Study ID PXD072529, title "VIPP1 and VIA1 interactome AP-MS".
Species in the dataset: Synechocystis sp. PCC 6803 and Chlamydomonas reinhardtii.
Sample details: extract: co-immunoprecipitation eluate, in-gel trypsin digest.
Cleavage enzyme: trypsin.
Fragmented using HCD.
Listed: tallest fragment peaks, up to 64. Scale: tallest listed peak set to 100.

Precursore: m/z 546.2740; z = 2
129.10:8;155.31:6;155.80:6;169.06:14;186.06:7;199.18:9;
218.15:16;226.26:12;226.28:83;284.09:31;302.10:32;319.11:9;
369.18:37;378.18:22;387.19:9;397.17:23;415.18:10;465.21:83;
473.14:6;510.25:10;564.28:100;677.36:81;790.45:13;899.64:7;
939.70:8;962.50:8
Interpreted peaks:
y1-H2O	129.10
b2-H2O	169.06
y2	218.15
b3-H2O	284.09
b3	302.10
SC[Carbamidomethyl]A internal	319.11
y3	378.18
a4	387.19
b4-H2O	397.17
b4	415.18
y4	465.21
b5-H2O	510.25
y5	564.28
y6	677.36
y7	790.45
y9	962.50
Ranking:
1. EGDLLVSC[Carbamidomethyl]AK (confidence 99%)
Chemical formula: C45H78N12O17S | Monoisotopic mass: 1090.5329 Da | Mass error: +0.5 ppm | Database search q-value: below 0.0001 | Source protein: Eukaryotic translation initiation factor 3 subunit I (CHLRE_03g194400v5, A8IWL4) | Residues: 21-30 | Species: Chlamydomonas reinhardtii | Observed mass: 1090.533 Da | Order not shown by the fragments: G2-D3, A9-K10